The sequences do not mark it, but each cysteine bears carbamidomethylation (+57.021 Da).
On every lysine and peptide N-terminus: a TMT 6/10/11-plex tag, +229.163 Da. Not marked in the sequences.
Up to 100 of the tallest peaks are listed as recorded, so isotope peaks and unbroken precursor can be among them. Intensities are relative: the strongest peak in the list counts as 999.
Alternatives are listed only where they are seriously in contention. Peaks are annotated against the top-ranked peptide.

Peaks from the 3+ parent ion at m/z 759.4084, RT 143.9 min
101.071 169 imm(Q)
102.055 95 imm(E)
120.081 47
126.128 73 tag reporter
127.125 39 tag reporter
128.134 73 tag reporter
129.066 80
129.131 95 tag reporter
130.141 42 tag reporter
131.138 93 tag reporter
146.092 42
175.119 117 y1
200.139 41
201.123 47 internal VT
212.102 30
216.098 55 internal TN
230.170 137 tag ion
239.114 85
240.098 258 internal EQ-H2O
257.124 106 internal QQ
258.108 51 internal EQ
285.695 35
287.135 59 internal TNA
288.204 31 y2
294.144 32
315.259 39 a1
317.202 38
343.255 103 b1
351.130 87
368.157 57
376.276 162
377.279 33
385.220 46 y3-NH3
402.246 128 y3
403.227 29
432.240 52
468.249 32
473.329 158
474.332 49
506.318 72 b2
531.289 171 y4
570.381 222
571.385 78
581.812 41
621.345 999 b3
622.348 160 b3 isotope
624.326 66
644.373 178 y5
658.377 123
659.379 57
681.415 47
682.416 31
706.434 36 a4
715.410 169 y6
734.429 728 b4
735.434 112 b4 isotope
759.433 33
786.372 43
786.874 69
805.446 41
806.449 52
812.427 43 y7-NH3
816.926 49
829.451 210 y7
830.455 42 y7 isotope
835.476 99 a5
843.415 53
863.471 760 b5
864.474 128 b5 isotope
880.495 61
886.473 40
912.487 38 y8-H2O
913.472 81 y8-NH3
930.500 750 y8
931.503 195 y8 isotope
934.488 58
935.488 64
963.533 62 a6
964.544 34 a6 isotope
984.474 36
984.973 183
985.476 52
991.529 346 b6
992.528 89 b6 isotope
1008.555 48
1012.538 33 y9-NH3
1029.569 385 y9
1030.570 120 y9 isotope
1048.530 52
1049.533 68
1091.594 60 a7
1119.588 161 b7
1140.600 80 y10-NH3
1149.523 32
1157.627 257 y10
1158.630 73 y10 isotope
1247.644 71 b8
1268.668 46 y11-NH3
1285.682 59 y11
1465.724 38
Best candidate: LYDIEQQQVTNALENIR (99%)
Error: +1.0 ppm
Share of listed intensity explained: 75%
Protein match: Crystallin lambda 1 (CRYL1, A0ABI7YSK2)
Protein positions: 34-50
Organism: Felis catus
Order taken from the database: none

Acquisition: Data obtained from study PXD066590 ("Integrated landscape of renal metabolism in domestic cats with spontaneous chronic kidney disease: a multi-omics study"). Material from Felis catus was analysed. Experimental condition: material: kidney medulla. The proteins had been digested by trypsin. Data acquired on Orbitrap Fusion Lumos.